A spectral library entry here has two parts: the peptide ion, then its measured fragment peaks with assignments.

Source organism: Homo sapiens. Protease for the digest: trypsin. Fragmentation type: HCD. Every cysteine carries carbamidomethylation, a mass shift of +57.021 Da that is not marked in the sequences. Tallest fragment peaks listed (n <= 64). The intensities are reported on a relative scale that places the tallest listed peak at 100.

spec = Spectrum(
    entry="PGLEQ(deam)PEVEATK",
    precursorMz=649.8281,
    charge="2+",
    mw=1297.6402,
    peak_mz=[127.087,129.103,130.087,131.270,147.113,155.082,171.113,182.389,227.103,231.006,240.171,244.238,248.161,259.093,268.167,293.085,294.951,319.197,326.173,351.202,369.213,379.196,385.816,397.210,429.196,448.240,455.216,458.456,458.510,498.257,526.254,557.965,595.421,598.764,640.820,773.405,884.444,902.448,903.436,1031.485,1144.577,1172.364,1201.597],
    height=[5.5,5.3,2.8,2.3,5.2,51.2,3.8,2.8,3.5,4.3,4.8,3.3,16.9,3.0,43.3,3.6,16.1,15.8,4.4,7.9,3.9,5.5,4.2,31.2,4.2,14.4,5.3,4.6,5.0,7.5,41.6,3.8,3.7,4.6,8.5,100.0,7.1,37.1,12.4,40.4,8.1,4.8,43.9],
    ann=["a2","y1-H2O","y1-NH3","","y1","b2","int(GL)","","int(Q(deam)P)","","a3","","y2","int(EQ(deam))","b3","","","y3","int(PEV)","","a4","b4-H2O","","b4","int(GLEQ(deam))","y4","int(Q(deam)PEV)","","","a5","b5","","","","prec-H2O^2","y7","y8-H2O","y8","","y9","y10","","y11"]
)
Confidence in the match: 0.99

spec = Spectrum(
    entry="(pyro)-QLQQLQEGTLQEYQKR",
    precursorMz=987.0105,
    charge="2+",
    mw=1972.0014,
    peak_mz=[110.072,138.055,175.119,197.128,225.123,240.097,242.150,257.125,303.176,303.213,325.185,341.218,343.208,353.182,355.197,370.209,431.272,464.219,481.241,566.328,594.329,659.338,681.839,688.326,690.345,694.341,694.844,723.374,724.403,746.893,789.417,802.410,803.391,810.927,817.375,835.496,851.433,857.924,866.446,904.444,964.510,968.993,978.006,978.499,991.479,1065.569,1078.502,1115.561,1119.550,1122.589,1136.536,1137.534,1202.523,1232.638,1233.619,1249.608,1250.618,1251.632,1362.686,1363.656,1379.692,1387.661,1388.684,1492.772],
    height=[4.4,4.2,31.8,6.9,13.1,12.7,5.8,27.6,24.4,15.2,4.6,4.6,22.3,81.6,5.0,28.2,14.4,7.0,100.0,5.0,78.4,4.5,4.7,6.0,6.0,6.5,6.8,31.0,6.2,18.1,23.1,6.5,4.3,7.7,5.8,4.2,47.1,5.0,5.0,4.8,24.4,4.2,18.9,52.9,7.2,14.1,4.4,5.7,6.0,61.9,19.5,25.5,4.4,4.6,15.2,12.7,18.8,62.2,21.9,12.9,51.5,29.0,21.0,17.2],
    ann=["","","y1","a2","b2","","int(LQ)","int(QQ)","","y2","a3","","","b3","","int(LQQ)","y3","b4-NH3","b4","a5","b5","","y11-NH3^2","","y11^2","","","y5","","y12^2","","y13-NH3^2","","y13^2","","","b7","","y14-NH3^2","","y7","","prec-H2O^2","prec-NH3^2","b9-H2O","y8","","","","b10","","","","b11-H2O","b11-NH3","","b11","y10","y11-NH3","","b12","","","y12"]
)
Confidence in the match: 0.99

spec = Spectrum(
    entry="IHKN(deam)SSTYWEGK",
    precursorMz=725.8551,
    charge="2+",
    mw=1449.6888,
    peak_mz=[110.072,111.120,114.414,129.103,130.066,130.088,136.329,147.114,159.093,166.062,170.001,178.135,191.890,196.737,204.135,223.157,234.125,251.152,266.162,315.169,333.180,379.249,416.857,430.321,494.272,519.259,598.275,600.783,660.301,669.314,682.317,717.363,783.369,868.386,869.339,870.394,932.439,957.438,997.428,1054.436,1072.242,1072.462,1118.528,1182.534,1200.559,1247.568,1248.551,1334.475],
    height=[28.9,2.1,2.0,19.3,2.7,2.0,2.1,4.2,4.4,54.3,1.8,4.3,2.1,1.9,28.0,24.1,27.3,100.0,16.3,2.5,16.2,10.5,2.4,2.5,6.7,10.8,2.3,4.0,2.5,31.0,8.0,3.3,2.4,4.4,2.4,3.2,3.1,23.3,8.0,3.0,3.9,61.8,3.1,8.4,75.8,7.7,2.6,2.5],
    ann=["imm H","","","y1-H2O","","y1-NH3","","y1","imm W","","","","","","y2","a2","","b2","int(HK)","y3-H2O","y3","b3","","","b4","y4","","y10^2","y11-H2O^2","y11^2","y5","","y6","","","y7","b8","y8","","","","y9","b9","y10-H2O","y10","b10","",""]
)
Confidence in the match: 0.99